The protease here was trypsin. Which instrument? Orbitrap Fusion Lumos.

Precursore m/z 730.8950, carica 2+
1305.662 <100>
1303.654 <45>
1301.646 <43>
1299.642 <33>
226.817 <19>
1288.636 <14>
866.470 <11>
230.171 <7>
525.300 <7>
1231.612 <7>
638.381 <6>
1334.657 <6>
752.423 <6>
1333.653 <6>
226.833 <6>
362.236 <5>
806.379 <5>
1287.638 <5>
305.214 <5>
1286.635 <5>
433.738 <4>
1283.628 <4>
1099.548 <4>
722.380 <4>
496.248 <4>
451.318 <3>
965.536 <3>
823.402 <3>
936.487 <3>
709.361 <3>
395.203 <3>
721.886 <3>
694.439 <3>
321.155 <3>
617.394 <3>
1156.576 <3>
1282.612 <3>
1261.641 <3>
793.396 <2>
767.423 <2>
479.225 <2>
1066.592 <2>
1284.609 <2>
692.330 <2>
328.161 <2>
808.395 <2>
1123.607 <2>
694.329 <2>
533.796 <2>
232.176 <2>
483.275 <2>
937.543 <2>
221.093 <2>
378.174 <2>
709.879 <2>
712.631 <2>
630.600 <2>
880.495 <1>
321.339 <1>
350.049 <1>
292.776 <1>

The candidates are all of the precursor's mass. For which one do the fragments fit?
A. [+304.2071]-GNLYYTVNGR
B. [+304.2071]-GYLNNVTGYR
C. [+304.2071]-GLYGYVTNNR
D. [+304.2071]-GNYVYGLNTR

B - [+304.2071]-GYLNNVTGYR. Tally of matched b and y ions: 4 for A, 14 for B, 4 for C and 2 for D.

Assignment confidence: high
Interpreted peaks:
whole tag	305.21
y2-NH3	321.16
b1	362.24
y3-NH3	378.17
y3	395.20
y4-NH3	479.23
y4	496.25
b2	525.30
b3	638.38
y6-NH3	692.33
y6	709.36
prec-H2O++	721.89
prec-NH3++	722.38
b4	752.42
y7-NH3	806.38
y7	823.40
b5	866.47
y8	936.49
a6	937.54
b6	965.54
b7	1066.59
y9	1099.55
b8	1123.61